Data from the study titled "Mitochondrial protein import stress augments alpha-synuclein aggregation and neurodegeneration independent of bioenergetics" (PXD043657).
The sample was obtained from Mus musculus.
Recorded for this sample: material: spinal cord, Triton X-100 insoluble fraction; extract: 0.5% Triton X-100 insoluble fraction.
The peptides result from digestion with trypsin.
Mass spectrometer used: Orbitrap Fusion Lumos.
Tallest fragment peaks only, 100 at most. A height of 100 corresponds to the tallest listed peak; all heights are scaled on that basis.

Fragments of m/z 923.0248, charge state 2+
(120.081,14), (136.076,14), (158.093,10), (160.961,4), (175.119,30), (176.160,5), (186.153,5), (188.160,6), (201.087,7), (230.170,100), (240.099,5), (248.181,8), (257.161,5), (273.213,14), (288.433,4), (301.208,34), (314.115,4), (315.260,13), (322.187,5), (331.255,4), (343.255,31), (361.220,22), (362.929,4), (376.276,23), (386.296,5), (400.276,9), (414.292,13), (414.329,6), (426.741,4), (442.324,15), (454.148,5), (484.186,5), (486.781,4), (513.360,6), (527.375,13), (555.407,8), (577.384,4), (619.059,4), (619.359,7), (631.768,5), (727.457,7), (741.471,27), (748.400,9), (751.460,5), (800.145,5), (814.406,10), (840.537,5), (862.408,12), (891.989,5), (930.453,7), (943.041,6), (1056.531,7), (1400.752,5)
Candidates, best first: {"[TMT6plex]-LVLGELQDELMTVR": "99%"}
Modifications: a TMT 6/10/11-plex tag on the N-terminus; Monoisotopic mass: 1844.0280 Da; Precursor error: +3.8 ppm; Share of listed intensity explained: 44%; From protein: Ecotropic viral integration site 5 like (Evi5l, H3BKQ3); Location: 564-577; Protein's organism: Mus musculus; Observed mass: 1844.035 Da; Order taken from the database: G4-E5, L6-D8, L10-V13
Labelled peaks: {"y1-NH3": 158.093, "y1": 175.119, "intact tag": 230.170, "y2-NH3": 257.161, "a1": 315.260, "b1": 343.255, "a2": 414.329, "b2": 442.324, "b3": 555.407, "y5": 619.359, "b5": 741.471, "y6": 748.400}